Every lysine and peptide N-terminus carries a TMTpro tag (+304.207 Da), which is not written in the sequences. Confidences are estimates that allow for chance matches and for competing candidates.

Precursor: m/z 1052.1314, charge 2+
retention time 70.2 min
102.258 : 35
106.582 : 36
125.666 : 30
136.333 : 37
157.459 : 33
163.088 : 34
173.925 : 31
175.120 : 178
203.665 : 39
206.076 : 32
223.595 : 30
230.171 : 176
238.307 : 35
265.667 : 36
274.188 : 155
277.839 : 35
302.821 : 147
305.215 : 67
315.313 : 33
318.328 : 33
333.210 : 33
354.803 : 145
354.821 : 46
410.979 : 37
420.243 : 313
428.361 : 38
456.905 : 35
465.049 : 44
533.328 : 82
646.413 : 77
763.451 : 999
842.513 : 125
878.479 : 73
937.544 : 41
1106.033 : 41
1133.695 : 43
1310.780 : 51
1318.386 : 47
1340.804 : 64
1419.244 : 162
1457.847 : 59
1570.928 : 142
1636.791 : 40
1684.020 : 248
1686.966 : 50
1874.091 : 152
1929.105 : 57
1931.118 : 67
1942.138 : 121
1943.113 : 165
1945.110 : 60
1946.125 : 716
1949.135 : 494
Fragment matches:
175.120  y(1)
763.451  y(7)
878.479  y(8)
1310.780  y(9)
1457.847  y(10)
1570.928  y(11)
1684.020  y(12)
842.513  y(12)++
420.243  b(1)
533.328  b(2)
646.413  b(3)
1340.804  b(6)
305.215  tag ion
Possible identities:
1. DLLFKDSAFGLLR - 99%
Formula: C86[13C]14H161N19[15N]4O25; Backbone bonds with an ion: 7 of 12; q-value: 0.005; Order not fixed by the main ion series: S7-L12

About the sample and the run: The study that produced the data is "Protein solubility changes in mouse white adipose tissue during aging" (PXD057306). The sample was sourced from Mus musculus. Sample details: run type: fraction series; material: white adipose tissue; fraction: basic pH reverse phase fraction 12. Proteins were digested with trypsin. The peptide ions were fragmented by HCD; the mass spectrometer was Q Exactive HF.